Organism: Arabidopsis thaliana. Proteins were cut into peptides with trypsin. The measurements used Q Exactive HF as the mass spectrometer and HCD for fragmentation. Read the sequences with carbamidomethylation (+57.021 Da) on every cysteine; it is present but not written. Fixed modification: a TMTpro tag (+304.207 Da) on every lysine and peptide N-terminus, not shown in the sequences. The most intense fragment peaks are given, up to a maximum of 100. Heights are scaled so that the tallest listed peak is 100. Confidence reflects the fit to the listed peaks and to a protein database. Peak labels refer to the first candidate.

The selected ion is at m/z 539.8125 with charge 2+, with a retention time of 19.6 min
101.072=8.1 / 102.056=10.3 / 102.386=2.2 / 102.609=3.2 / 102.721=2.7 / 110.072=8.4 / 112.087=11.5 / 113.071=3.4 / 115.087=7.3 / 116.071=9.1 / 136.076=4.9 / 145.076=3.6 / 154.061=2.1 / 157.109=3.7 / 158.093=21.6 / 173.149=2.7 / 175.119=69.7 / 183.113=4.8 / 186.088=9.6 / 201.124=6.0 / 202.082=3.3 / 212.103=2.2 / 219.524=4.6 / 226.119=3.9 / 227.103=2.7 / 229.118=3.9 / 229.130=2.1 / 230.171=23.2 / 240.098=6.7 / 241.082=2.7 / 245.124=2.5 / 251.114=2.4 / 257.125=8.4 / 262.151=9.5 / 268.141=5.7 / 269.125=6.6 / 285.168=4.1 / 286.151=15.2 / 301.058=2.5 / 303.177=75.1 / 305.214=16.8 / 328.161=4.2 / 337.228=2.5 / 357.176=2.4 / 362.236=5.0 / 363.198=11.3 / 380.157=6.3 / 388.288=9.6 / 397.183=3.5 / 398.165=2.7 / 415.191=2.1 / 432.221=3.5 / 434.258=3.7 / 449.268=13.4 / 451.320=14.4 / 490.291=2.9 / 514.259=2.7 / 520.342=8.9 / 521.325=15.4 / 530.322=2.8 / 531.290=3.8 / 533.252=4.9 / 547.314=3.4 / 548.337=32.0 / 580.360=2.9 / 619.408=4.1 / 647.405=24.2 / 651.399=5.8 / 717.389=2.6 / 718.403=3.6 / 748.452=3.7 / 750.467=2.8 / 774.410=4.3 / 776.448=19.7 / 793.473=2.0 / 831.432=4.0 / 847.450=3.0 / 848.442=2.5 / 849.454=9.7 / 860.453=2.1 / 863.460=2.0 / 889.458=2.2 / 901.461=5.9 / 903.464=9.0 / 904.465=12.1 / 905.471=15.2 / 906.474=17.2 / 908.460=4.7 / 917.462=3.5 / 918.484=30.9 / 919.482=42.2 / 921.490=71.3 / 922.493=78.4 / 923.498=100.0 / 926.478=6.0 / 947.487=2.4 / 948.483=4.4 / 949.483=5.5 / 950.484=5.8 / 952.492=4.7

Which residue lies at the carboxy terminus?
Arginine, written R.

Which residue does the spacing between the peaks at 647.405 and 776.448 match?
Taking the difference yields 129.043, in agreement with glutamate (E), residue mass 129.043.

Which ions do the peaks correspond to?
175.12 [y1 +R] | 303.18 [y2 +Q] | 432.22 [y3 +E] | 531.29 [y4 +V] | 717.39 [y6 +SV] | 362.24 [b1 +G] | 449.27 [b2 +S] | 548.34 [b3 +V] | 647.41 [b4 +V] | 776.45 [b5 +E] | 157.11 [y1-H2O] | 158.09 [y1-NH3] | 285.17 [y2-H2O] | 286.15 [y2-NH3] | 415.19 [y3-NH3] | 514.26 [y4-NH3] | 530.32 [b3-H2O] | 520.34 [a3] | 619.41 [a4] | 748.45 [a5] | 357.18 [int VEQ] | 101.07 [Imm-Q] | 102.06 [Imm-E] | 112.09 [Imm-R-NH3] | 305.21 [cleaved tag]

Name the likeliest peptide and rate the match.
1. GSVVEQR | 99%